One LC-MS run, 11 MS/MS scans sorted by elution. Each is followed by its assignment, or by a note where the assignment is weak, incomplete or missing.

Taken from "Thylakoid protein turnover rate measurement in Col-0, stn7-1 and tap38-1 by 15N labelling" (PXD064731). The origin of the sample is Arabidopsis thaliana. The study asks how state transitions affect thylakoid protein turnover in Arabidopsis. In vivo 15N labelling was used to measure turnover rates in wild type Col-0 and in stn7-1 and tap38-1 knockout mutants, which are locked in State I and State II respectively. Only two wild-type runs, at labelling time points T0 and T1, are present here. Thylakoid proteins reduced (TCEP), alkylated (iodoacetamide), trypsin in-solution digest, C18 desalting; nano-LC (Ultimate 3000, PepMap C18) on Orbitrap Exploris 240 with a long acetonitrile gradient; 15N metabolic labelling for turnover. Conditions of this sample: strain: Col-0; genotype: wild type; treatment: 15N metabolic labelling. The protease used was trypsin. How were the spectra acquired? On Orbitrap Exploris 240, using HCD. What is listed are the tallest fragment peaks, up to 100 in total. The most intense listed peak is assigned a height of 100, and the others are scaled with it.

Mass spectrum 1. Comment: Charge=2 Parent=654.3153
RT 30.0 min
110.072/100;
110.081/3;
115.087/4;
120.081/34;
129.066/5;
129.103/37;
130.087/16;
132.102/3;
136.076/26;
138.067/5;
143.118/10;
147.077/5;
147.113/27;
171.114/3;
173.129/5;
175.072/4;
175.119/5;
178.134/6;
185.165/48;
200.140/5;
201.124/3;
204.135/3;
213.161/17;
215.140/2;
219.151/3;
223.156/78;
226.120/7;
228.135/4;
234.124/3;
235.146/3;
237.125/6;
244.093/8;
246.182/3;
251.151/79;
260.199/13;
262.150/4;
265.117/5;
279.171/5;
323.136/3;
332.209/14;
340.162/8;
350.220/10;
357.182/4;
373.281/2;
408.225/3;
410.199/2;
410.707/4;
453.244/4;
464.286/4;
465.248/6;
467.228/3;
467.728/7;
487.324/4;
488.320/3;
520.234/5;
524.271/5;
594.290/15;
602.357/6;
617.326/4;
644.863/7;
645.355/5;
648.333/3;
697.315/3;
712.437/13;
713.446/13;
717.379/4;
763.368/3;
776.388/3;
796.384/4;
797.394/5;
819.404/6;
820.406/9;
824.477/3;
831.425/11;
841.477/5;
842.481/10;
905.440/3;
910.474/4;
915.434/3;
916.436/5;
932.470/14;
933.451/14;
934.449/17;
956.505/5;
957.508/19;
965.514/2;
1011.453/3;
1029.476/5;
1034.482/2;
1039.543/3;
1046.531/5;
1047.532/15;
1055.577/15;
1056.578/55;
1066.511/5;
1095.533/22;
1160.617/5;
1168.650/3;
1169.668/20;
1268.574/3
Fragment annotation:
* 110.072 = imm. H
* 120.081 = imm. F
* 132.102 = y1
* 147.077 = a2
* 175.072 = b2
* 244.093 = b3-H2O
* 279.171 = y2
* 357.182 = b4-H2O
* 467.228 = y8(2+)
* 915.434 = b9
* 916.436 = y8-NH3
* 933.451 = y8
* 1011.453 = b10-H2O
* 1029.476 = b10
* 1046.531 = y9
Proposed sequence: SSSLQSHTSNFL - weak

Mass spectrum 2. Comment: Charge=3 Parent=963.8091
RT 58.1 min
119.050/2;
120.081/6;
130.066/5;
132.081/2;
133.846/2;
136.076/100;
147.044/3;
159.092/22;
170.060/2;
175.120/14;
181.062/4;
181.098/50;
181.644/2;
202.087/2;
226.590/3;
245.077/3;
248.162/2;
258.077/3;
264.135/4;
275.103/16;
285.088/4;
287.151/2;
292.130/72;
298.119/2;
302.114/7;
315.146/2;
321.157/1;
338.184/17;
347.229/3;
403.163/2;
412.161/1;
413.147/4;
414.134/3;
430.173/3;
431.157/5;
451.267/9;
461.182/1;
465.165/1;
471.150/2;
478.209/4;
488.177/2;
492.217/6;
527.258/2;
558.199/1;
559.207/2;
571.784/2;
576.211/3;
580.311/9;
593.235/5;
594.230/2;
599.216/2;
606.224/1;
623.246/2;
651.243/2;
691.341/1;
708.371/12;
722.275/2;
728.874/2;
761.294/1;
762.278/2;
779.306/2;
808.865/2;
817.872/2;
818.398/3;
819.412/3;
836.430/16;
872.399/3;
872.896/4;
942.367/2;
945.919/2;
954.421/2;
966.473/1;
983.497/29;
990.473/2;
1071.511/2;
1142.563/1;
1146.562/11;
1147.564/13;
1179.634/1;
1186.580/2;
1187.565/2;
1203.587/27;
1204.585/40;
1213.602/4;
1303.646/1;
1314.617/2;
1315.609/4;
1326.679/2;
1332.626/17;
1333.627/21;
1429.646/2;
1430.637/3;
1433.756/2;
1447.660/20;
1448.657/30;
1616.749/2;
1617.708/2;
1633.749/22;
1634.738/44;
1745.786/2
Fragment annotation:
* 159.092 = imm. W
* 248.162 = y2
* 347.229 = y3
* 527.258 = b9-H2O(2+)
* 571.784 = b10(2+)
* 990.473 = y9
* 1071.511 = b9
* 1142.563 = b10
* 1186.580 = y11-H2O
* 1187.565 = y11-NH3
* 1204.585 = y11
* 1213.602 = b11
* 1303.646 = y12
* 1326.679 = b12
Proposed sequence: RLNVEWDSAAAIEEVDVDDEQGVVTK as its M+2 isotope - weak

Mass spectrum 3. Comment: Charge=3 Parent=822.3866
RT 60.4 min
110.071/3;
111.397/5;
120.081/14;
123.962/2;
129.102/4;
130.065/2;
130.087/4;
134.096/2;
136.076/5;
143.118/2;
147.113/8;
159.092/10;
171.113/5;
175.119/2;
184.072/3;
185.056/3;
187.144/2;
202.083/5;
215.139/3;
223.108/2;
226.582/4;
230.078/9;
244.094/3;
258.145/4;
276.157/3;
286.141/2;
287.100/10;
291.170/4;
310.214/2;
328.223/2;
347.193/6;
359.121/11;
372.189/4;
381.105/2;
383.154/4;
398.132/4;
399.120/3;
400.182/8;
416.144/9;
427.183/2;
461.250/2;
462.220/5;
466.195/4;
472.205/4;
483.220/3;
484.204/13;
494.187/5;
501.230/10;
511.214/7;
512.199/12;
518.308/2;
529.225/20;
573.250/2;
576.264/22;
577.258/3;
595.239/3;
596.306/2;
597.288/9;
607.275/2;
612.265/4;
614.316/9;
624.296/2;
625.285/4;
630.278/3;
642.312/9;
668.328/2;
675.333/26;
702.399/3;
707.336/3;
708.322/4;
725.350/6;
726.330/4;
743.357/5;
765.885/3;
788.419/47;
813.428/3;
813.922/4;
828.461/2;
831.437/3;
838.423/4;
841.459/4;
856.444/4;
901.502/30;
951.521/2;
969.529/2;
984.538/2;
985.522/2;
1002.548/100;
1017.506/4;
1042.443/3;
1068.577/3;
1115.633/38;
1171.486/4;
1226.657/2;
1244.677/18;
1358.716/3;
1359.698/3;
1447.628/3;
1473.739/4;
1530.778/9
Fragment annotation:
* 120.081 = imm. F
* 129.102 = y1-H2O
* 130.087 = y1-NH3
* 136.076 = imm. Y
* 147.113 = y1
* 159.092 = imm. W
* 258.145 = y2-NH3
* 461.250 = y3
* 702.399 = y5
* 813.428 = y6-H2O
* 831.437 = y6
* 1017.506 = y7
* 1042.443 = b8
* 1171.486 = b9
* 1447.628 = b11
Proposed sequence: IDRYESYDEFEWEIQWQK as its M+1 isotope - moderate

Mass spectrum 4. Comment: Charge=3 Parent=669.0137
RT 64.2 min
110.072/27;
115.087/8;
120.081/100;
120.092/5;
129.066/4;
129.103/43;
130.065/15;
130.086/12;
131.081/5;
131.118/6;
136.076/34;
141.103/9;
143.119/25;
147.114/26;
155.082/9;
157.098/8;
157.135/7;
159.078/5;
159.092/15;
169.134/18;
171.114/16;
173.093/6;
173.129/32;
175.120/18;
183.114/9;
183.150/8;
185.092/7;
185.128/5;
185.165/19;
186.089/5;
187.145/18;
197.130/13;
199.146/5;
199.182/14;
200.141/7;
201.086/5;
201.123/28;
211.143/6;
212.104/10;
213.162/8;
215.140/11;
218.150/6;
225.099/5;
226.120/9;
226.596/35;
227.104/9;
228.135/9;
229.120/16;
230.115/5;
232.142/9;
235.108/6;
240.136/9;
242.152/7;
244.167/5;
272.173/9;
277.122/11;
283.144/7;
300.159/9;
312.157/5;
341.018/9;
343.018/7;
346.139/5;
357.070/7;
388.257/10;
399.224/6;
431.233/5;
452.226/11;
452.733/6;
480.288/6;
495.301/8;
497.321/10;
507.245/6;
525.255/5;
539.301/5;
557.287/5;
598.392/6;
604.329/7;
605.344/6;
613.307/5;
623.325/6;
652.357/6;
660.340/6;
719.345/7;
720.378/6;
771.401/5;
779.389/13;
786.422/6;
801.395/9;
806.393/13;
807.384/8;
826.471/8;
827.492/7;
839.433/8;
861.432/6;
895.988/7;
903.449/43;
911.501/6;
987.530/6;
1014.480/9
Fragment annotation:
* 120.081 = imm. F
* 129.103 = y1-H2O
* 130.086 = y1-NH3
* 147.114 = y1
* 200.141 = y2-H2O
* 201.123 = a2
* 218.150 = y2
* 229.120 = b2
* 242.152 = internal LGA
* 388.257 = y4
* 399.224 = b4
* 452.226 = y9(2+)
* 480.288 = b5-H2O
* 507.245 = y10-H2O(2+)
* 604.329 = y6
* 806.393 = y8
* 861.432 = b8
* 903.449 = y9
* 1014.480 = y10-NH3
Proposed sequence: EVIGVFESLQPSDTDLGAK - very strong

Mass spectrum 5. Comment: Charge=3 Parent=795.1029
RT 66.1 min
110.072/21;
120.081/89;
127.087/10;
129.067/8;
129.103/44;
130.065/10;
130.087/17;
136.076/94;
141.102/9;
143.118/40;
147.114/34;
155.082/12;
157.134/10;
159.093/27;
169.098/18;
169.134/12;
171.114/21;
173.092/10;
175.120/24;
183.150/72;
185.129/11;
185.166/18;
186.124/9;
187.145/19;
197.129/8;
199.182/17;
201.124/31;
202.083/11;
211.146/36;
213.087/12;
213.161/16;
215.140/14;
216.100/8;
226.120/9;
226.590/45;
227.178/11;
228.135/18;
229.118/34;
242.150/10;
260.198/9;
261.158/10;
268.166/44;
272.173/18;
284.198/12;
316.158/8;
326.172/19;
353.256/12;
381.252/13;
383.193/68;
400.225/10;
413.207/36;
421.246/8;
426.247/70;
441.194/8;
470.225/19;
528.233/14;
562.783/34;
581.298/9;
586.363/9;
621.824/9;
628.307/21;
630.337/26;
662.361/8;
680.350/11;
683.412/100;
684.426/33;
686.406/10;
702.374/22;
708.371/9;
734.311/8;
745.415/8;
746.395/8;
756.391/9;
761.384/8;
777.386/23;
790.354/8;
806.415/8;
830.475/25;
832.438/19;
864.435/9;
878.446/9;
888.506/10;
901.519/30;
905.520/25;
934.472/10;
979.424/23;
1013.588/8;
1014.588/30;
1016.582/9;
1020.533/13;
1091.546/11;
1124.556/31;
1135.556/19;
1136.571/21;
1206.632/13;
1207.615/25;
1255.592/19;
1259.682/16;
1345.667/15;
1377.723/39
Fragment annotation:
* 120.081 = imm. F
* 129.103 = y1-H2O
* 130.087 = y1-NH3
* 147.114 = y1
* 201.124 = a2
* 229.118 = b2
* 260.198 = y2
* 562.783 = b11(2+)
* 586.363 = y5
* 628.307 = b12(2+)
* 683.412 = y6
* 756.391 = b7
* 830.475 = y7
* 901.519 = y8
* 1014.588 = y9
* 1124.556 = b11
* 1255.592 = b12
Proposed sequence: VENIGKDPAAEMLLAFPPTQIK as its M+1 isotope - very strong

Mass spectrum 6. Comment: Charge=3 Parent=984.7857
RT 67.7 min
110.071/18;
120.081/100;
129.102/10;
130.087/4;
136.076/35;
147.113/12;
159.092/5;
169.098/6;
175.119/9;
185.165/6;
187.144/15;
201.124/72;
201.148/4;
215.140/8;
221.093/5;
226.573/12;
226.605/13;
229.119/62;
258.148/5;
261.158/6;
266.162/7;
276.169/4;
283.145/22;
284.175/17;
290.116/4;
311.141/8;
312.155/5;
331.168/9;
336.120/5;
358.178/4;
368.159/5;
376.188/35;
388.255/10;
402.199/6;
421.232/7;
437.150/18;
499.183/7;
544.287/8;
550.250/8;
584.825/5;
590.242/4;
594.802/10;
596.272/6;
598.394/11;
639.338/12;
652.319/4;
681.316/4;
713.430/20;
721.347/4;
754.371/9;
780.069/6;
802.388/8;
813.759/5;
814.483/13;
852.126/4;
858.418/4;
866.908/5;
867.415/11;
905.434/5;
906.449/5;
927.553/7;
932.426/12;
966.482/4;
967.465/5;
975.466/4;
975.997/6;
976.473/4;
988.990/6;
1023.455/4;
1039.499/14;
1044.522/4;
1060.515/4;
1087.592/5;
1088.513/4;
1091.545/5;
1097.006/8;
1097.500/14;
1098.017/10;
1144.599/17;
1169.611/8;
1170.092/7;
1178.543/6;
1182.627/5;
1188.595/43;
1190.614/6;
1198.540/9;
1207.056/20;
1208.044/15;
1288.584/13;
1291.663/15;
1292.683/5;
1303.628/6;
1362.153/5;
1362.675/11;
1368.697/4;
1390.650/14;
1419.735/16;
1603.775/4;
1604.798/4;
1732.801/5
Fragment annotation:
* 110.071 = imm. H
* 120.081 = imm. F
* 129.102 = y1-H2O
* 130.087 = y1-NH3
* 136.076 = imm. Y
* 147.113 = y1
* 187.144 = internal TL-CO
* 201.124 = a2
* 215.140 = internal TL
* 221.093 = internal YG
* 229.119 = b2
* 266.162 = y2-H2O
* 283.145 = internal FY-CO
* 284.175 = y2
* 311.141 = internal FY
* 336.120 = internal GYD
* 358.178 = b3-H2O
* 368.159 = internal FYG
* 376.188 = b3
* 421.232 = y3
* 499.183 = internal YGYD
* 594.802 = y10(2+)
* 596.272 = b5
* 639.338 = y5
* 652.319 = y11(2+)
* 754.371 = y6
* 802.388 = y14(2+)
* 866.908 = y15(2+)
* 867.415 = y15(2+)+i
* 932.426 = y16(2+)
* 1039.499 = y18(2+)
* 1088.513 = b9
* 1091.545 = y9
* 1097.006 = y19(2+)
* 1097.500 = y19(2+)+i
* 1178.543 = y20(2+)
* 1188.595 = y10
* 1198.540 = y21-NH3(2+)
* 1207.056 = y21(2+)
* 1288.584 = y22(2+)
* 1303.628 = y11
* 1390.650 = y12
* 1603.775 = y14
* 1732.801 = y15
Proposed sequence: DLFYGYDTLMENVSDPSHIDFAHHK as its M+1 isotope - very strong

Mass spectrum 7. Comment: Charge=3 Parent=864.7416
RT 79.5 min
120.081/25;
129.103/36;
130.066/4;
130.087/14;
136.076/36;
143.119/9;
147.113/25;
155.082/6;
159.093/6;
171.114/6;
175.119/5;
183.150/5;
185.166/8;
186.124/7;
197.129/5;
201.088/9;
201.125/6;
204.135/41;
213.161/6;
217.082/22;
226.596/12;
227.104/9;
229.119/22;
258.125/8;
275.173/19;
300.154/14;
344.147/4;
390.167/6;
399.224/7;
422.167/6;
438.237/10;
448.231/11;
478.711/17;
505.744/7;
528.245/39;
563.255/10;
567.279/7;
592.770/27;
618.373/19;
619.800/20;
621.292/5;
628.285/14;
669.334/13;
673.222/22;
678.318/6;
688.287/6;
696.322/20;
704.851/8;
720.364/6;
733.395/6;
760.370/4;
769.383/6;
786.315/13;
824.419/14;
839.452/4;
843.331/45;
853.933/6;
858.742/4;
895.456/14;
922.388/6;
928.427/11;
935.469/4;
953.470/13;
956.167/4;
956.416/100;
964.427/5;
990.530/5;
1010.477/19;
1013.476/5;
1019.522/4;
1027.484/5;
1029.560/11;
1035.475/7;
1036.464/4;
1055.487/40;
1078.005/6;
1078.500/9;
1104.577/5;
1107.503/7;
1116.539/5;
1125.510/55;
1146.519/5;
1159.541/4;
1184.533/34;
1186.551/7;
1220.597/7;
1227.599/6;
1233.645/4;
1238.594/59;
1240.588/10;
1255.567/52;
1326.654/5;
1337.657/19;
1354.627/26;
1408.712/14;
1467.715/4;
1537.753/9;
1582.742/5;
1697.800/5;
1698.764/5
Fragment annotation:
* 129.103 = y1-H2O
* 130.087 = y1-NH3
* 136.076 = imm. Y
* 143.119 = internal LG-CO
* 147.113 = y1
* 171.114 = internal LG
* 185.166 = internal LV-CO
* 186.124 = y2-H2O
* 201.088 = internal EA
* 201.125 = internal DL-CO
* 204.135 = y2
* 213.161 = internal LV
* 229.119 = internal DL
* 275.173 = y3
* 300.154 = internal VEA
* 344.147 = internal LDD
* 399.224 = internal DLGL
* 422.167 = b7(2+)
* 438.237 = y4
* 448.231 = y8(2+)
* 478.711 = b8(2+)
* 505.744 = y9(2+)
* 528.245 = b9(2+)
* 563.255 = y10(2+)
* 567.279 = y5
* 592.770 = b10(2+)
* 619.800 = y11(2+)
* 628.285 = b11(2+)
* 669.334 = y12(2+)
* 673.222 = b5
* 678.318 = y6-H2O
* 696.322 = y6
* 704.851 = y13(2+)
* 760.370 = y14-H2O(2+)
* 769.383 = y14(2+)
* 786.315 = b6
* 824.419 = y7
* 843.331 = b7
* 858.742 = p-H2O(3+)
* 895.456 = y8
* 928.427 = a8
* 956.416 = b8
* 1010.477 = y9
* 1013.476 = b18(2+)
* 1055.487 = b9
* 1078.005 = b19(2+)
* 1078.500 = b19(2+)+i
* 1107.503 = y10-H2O
* 1125.510 = y10
* 1159.541 = b20(2+)
* 1184.533 = b10
* 1186.551 = b21-NH3(2+)
* 1220.597 = y11-H2O
* 1238.594 = y11
* 1255.567 = b11
* 1337.657 = y12
* 1354.627 = b12
* 1408.712 = y13
* 1467.715 = b13
* 1537.753 = y14
* 1582.742 = b14
Proposed sequence: C(pyrocam)REEDLGLVEAVLDDAKEEYAGK - moderate

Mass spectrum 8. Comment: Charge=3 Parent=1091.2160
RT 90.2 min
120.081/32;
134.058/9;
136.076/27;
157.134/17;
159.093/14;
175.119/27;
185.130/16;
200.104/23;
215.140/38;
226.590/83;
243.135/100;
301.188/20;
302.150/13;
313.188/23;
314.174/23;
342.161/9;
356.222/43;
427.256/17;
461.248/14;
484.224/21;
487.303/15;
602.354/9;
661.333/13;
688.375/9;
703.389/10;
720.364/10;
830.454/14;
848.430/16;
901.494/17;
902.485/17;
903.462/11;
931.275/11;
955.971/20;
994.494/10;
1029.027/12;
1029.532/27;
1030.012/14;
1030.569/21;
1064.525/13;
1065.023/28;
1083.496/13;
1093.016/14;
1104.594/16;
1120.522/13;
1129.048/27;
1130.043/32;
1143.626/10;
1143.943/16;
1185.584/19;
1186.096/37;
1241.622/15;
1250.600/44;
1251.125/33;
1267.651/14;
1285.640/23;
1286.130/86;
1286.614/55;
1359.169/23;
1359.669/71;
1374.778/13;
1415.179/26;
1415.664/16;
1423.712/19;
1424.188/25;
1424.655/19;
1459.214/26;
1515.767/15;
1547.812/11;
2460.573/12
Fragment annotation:
* 120.081 = imm. F
* 175.119 = y1
* 215.140 = a2
* 243.135 = b2
* 301.188 = internal KAT
* 313.188 = internal LAQ
* 314.174 = internal ELA
* 356.222 = b3
* 427.256 = b4
* 487.303 = y4
* 902.485 = y8
* 1030.569 = y9
* 1064.525 = y19(2+)
* 1065.023 = y19(2+)+i
* 1120.522 = y20-NH3(2+)
* 1129.048 = y20(2+)
* 1185.584 = b21(2+)
* 1285.640 = y23(2+)
* 1359.169 = y24(2+)
* 1359.669 = y24(2+)+i
Proposed sequence: LELAQFAELEAFSQFSSDLDKATQN(deam)QLAR - very weak or LELAQFAELEAFSQ(deam)FSSDLDKATQNQLAR - very weak or LELAQFAELEAFSQFSSDLDKATQ(deam)NQLAR - very weak
The peaks do not settle the modification site.

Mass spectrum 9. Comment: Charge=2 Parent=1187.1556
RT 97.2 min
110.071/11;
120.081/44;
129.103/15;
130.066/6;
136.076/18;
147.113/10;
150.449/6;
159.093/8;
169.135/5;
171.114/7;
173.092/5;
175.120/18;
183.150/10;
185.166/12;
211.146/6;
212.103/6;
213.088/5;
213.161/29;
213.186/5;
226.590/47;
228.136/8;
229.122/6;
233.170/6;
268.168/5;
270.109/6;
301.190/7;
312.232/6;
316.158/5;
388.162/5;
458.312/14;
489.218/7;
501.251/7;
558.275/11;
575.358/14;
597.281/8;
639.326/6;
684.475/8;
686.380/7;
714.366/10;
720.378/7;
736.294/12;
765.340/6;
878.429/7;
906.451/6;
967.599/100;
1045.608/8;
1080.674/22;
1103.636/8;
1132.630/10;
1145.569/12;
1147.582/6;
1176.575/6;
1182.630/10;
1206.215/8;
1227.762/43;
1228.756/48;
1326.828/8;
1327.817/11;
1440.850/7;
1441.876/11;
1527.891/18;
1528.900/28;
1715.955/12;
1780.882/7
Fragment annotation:
* 120.081 = imm. F
* 171.114 = internal IG
* 175.120 = y1
* 183.150 = internal LP-CO
* 185.166 = a2
* 211.146 = internal LP
* 213.161 = b2
* 268.168 = internal LPG
* 312.232 = b3
* 458.312 = y4
* 639.326 = b6-H2O
* 684.475 = y6
* 686.380 = a7
* 714.366 = b7
* 967.599 = y9
* 1080.674 = y10
* 1145.569 = b11
* 1227.762 = y11
* 1228.756 = y11+i
* 1326.828 = y12
* 1440.850 = y13
* 1527.891 = y14
* 1528.900 = y14+i
* 1715.955 = y16
Proposed sequence: VLVSEEGMSNVFLPGELIGLLR as its M+1 isotope - very strong

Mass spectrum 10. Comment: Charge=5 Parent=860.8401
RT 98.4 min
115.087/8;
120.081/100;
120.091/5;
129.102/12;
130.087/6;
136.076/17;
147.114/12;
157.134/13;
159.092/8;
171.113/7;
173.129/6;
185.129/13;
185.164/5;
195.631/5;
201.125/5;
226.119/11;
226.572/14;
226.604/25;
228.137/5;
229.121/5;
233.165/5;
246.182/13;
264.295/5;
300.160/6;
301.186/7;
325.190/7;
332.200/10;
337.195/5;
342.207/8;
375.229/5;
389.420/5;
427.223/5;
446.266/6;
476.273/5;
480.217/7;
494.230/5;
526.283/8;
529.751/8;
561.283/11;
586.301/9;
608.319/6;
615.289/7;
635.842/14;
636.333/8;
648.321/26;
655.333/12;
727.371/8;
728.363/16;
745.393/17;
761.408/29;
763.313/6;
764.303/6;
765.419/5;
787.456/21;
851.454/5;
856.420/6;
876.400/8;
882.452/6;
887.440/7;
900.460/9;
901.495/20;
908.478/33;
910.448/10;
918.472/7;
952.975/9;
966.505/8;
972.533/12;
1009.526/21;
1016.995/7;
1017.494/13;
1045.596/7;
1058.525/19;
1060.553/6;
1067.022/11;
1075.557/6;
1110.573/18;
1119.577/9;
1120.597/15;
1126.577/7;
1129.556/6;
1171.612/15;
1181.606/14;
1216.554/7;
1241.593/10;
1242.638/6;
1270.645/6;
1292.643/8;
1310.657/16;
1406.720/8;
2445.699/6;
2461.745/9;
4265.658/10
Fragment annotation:
* 120.081 = imm. F
* 129.102 = y1-H2O
* 130.087 = y1-NH3
* 147.114 = y1
* 325.190 = internal PQV
* 337.195 = y6-NH3(2+)
* 375.229 = y3
* 476.273 = y4
* 480.217 = b8-H2O(2+)
* 529.751 = b9-H2O(2+)
* 763.313 = b6
* 787.456 = y7
* 876.400 = b7
* 901.495 = y8
* 952.975 = b16(2+)
* 972.533 = y9
* 1017.494 = b17(2+)
* 1058.525 = b18-NH3(2+)
* 1067.022 = b18(2+)
* 1075.557 = y19-NH3(2+)
* 1241.593 = b21(2+)
* 1310.657 = y23-NH3(2+)
Proposed sequence: RNDTM(ox)ELTVTDIEKLEQ(deam)VFSDPQVLNFFANPTITVEK as its M+1 isotope - strong

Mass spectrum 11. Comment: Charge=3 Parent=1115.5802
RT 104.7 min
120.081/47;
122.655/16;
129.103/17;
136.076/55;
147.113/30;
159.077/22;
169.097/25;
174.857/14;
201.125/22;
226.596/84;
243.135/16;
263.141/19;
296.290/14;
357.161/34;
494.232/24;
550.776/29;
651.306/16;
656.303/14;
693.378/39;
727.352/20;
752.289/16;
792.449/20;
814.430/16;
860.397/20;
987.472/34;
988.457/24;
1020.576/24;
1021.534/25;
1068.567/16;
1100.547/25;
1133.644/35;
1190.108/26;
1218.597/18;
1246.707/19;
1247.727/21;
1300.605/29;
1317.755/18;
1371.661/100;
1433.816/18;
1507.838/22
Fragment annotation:
* 120.081 = imm. F
* 129.103 = y1-H2O
* 147.113 = y1
* 159.077 = internal GT
* 169.097 = internal AP
* 201.125 = internal VT
* 243.135 = internal LE
* 357.161 = internal PAMG
* 494.232 = b10(2+)
* 550.776 = b11(2+)
* 693.378 = y7
* 792.449 = y8
* 987.472 = b10
* 1020.576 = y10
* 1100.547 = b11
* 1133.644 = y11
* 1246.707 = y12
* 1300.605 = b13
* 1317.755 = y13
* 1371.661 = b14
Proposed sequence: HVTFSTADGALEAAPAMGIADAILDLVSSGTTLK as its M+1 isotope - strong